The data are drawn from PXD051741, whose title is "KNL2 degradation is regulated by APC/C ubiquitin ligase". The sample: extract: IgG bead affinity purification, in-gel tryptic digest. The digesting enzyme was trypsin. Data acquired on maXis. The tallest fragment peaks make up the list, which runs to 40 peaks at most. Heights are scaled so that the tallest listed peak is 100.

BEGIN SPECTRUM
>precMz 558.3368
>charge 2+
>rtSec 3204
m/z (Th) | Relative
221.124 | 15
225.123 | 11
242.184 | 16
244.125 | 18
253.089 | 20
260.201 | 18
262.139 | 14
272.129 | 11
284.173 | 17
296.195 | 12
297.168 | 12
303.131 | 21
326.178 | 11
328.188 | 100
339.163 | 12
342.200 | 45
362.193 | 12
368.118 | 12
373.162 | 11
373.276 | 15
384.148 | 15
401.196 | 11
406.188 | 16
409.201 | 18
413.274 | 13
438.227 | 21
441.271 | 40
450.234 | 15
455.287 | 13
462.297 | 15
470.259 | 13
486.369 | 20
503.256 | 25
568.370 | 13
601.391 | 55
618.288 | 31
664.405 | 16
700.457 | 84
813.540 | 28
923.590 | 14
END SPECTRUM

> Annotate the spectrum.
- 260.201: y2
- 373.276: y3
- 486.369: y4
- 601.391: y5
- 700.457: y6
- 813.540: y7
- 303.131: b3
- 242.184: y2-18
- 923.590: y8-18
- 462.297: y8-18^2
- 328.188: int. LVD
- 342.200: int. DLL
- 441.271: int. LVDL
- 455.287: int. DLLI

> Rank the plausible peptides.
SSQLVDLLIK
Assignment confidence: 99%

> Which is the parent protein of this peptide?
DEAD-box ATP-dependent RNA helicase 18 (RH18, Q9FLB0), residues 262 to 271 (other genes whose proteins hold it: 1).